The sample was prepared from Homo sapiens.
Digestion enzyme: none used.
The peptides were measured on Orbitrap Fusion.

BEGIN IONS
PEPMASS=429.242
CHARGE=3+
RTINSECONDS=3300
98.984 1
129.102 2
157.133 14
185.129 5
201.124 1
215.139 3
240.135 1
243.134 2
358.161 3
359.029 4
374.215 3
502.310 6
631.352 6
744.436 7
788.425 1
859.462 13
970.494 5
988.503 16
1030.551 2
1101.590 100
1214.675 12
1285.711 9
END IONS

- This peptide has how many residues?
  It has 11 residues.

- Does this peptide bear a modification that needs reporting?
  No reportable modification.

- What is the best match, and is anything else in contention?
  ALLEDLEKQRA (confident, 99%)

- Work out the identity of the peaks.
  157.133 a2, 185.129 b2, 215.139 int. LE-CO, 243.134 int. LE, 358.161 int. LED, 374.215 y3, 502.310 y4, 631.352 y5, 744.436 y6, 859.462 y7, 970.494 y8-H2O, 988.503 y8, 1101.590 y9, 1214.675 y10, 1285.711 prec

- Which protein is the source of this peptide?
  Serine/threonine-protein kinase PRP4 homolog (PRP4K, Q13523), residues 104 to 114.

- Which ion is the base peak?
  The m/z 1101.590 peak is y9, meaning the last 9 residues (LEDLEKQRA), charge 1+.

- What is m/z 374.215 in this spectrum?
  m/z 374.215 is assigned as y3, that is, the last 3 residues (QRA), charge 1+.

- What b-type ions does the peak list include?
  b2.